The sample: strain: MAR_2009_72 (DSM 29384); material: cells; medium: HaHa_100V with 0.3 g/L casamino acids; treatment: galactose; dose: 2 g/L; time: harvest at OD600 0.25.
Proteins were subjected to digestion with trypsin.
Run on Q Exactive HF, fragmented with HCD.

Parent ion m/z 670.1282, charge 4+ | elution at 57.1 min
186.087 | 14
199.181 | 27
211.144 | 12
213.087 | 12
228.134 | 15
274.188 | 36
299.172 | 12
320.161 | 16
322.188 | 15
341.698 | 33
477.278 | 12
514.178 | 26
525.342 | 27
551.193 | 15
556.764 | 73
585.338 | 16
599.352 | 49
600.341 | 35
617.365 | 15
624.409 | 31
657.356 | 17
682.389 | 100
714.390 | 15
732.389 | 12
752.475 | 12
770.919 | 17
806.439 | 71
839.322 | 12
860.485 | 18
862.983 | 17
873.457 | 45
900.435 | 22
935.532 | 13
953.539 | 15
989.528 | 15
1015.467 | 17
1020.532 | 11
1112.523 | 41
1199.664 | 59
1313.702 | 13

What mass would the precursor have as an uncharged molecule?
Evaluating 4 × (m/z − 1.00728) gives 2676.484 Da.

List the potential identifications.
- KVSPLVQNSIANLNPLEKDSIIER (0.99)

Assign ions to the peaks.
* 806.44 = y14^2
* 1199.66 = y10
* 599.35 = y5-H2O
* 600.34 = y10^2
* 624.41 = b6
* 525.34 = b5
* 860.49 = y7
* 657.36 = y11^2
* 770.92 = y13^2
* 862.98 = y15^2
* 953.54 = b9
* 617.37 = y5
* 228.13 = VQ internal
* 714.39 = y6-H2O
* 989.53 = y8
* 186.09 = AN internal
* 935.53 = b9-H2O
* 1313.70 = y11
* 752.48 = b7
* 211.14 = b2-NH3
* 299.17 = IAN internal
* 477.28 = b9^2
* 732.39 = y6

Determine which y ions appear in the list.
y5, y6, y7, y8, y10, y11, y13, y14 and y15.